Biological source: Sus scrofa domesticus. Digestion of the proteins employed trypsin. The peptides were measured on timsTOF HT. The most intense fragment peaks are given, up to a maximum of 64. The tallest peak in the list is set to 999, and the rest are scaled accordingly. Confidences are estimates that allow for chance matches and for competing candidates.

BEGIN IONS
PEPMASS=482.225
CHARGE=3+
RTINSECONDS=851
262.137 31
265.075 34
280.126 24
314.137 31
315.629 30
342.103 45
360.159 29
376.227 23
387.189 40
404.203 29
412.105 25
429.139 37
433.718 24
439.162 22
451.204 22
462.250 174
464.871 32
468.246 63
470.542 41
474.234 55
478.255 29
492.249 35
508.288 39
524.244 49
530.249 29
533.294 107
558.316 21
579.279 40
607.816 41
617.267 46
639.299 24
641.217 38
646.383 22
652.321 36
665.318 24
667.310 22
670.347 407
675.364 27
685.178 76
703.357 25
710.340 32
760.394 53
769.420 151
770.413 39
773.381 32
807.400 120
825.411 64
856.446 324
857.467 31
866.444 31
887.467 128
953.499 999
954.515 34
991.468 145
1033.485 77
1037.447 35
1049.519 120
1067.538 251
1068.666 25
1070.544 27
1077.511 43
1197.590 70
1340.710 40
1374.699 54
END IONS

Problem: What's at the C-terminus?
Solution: Lysine (K)

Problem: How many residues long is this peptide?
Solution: Residues: 13.

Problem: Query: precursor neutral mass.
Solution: In daltons, 1443.653, from (m/z − 1.00728) × 3.

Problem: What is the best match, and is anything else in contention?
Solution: {"DDFNPSVHASLDK": "high, 99%"}

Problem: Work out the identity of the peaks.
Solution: y9 (953.499), y6 (670.347), y8 (856.446), y10 (1067.538), y4 (462.250), y7 (769.420), y10-H2O (1049.519), y5 (533.294), y11-NH3 (1197.590), y9-H2O++ (468.246), y11++ (607.816), internal PSVHA (492.249), y2 (262.137), y12++ (665.318)